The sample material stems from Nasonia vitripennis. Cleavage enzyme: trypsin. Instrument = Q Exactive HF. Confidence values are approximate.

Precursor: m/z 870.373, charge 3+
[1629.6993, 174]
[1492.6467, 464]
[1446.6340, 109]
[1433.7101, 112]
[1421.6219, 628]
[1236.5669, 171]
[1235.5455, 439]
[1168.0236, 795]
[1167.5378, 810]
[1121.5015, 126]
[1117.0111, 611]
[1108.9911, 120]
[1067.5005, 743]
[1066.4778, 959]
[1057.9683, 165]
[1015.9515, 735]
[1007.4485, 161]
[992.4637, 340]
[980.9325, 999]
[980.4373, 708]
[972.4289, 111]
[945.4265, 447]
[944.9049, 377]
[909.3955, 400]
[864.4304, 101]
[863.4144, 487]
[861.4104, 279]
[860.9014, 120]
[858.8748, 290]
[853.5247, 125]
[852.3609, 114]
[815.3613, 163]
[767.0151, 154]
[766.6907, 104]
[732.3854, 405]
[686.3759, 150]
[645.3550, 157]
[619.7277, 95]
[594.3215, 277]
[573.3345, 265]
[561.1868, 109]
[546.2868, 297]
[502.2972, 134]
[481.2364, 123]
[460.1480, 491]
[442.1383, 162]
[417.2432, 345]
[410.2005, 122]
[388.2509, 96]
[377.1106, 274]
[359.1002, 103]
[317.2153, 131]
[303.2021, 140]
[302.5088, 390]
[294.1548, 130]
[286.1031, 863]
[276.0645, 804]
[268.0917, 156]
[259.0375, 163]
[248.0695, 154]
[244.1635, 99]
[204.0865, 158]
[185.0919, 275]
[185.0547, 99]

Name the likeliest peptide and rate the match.
DC[Carbamidomethyl]TTTAAATSHAGENEEMSVENGVK
Probability correct: 99%
Other contenders: none found

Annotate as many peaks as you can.
m/z 248.0695: a2
m/z 276.0645: b2
m/z 303.2021: y3
m/z 359.1002: b3-H2O
m/z 377.1106: b3
m/z 417.2432: y4
m/z 460.1480: b4-H2O
m/z 546.2868: y5
m/z 561.1868: b5-H2O
m/z 645.3550: y6
m/z 732.3854: y7
m/z 815.3613: y15²⁺
m/z 858.8748: y16²⁺
m/z 863.4144: y8
m/z 909.3955: y17²⁺
m/z 944.9049: y18²⁺
m/z 980.4373: y19²⁺
m/z 980.9325: y19²⁺ 13C
m/z 992.4637: y9
m/z 1007.4485: y20-NH3²⁺
m/z 1015.9515: y20²⁺
m/z 1057.9683: y21-NH3²⁺
m/z 1066.4778: y21²⁺
m/z 1117.0111: y22²⁺
m/z 1121.5015: y10
m/z 1167.5378: y23²⁺
m/z 1235.5455: y11
m/z 1421.6219: y13
m/z 1492.6467: y14
m/z 1629.6993: y15

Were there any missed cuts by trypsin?
None.

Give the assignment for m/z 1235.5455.
m/z 1235.5455 = y11; the last 11 residues (NEEMSVENGVK), charge 1+.

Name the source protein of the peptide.
Serine/threonine-protein phosphatase 4 regulatory subunit 2 (A0A7M7GIS0), residues 178 to 202.

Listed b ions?
b2 and b3.